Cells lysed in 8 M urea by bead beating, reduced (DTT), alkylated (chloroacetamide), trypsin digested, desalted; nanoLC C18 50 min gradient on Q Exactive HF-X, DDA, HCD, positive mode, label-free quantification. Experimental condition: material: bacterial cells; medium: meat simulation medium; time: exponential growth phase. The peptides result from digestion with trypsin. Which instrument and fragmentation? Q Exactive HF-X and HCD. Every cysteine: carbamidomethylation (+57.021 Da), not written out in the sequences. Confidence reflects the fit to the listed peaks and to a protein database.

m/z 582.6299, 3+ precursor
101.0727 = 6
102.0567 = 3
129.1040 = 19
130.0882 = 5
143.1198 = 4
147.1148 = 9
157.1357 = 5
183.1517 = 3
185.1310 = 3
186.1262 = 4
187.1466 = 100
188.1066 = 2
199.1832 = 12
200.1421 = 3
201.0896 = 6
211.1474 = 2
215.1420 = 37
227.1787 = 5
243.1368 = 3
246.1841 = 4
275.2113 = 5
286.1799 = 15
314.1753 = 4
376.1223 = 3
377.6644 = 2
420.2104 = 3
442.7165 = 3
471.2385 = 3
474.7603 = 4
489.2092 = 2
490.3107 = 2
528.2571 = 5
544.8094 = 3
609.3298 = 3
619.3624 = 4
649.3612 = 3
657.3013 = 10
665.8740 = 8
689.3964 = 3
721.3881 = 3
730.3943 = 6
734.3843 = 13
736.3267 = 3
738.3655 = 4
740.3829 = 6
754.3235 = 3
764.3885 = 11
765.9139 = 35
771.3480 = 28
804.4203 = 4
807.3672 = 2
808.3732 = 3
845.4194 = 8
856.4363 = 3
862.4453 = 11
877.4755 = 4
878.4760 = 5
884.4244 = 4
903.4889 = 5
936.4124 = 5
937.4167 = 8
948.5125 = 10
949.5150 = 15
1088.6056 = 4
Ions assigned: [(101.0727, "Imm-Q"), (102.0567, "Imm-E"), (129.1040, "y1-H2O"), (130.0882, "y1-NH3"), (147.1148, "y1"), (246.1841, "y2"), (376.1223, "int(DEM)"), (377.6644, "b7-NH3²⁺"), (442.7165, "b8²⁺"), (471.2385, "b4"), (489.2092, "int(DEML)"), (490.3107, "y4"), (528.2571, "b5"), (619.3624, "y5"), (657.3013, "b6"), (734.3843, "y6"), (754.3235, "b7-NH3"), (771.3480, "b7"), (845.4194, "y7-NH3"), (856.4363, "a8"), (862.4453, "y7"), (884.4244, "b8")]
Leading candidate: ARENGENIQDEMLVK
Posterior probability: 99%
Other candidates: none in contention
PTMs: none
Molecular formula: C71H120N22O27S
Calculated mass: 1744.8414 Da
Bond coverage: 10 of 14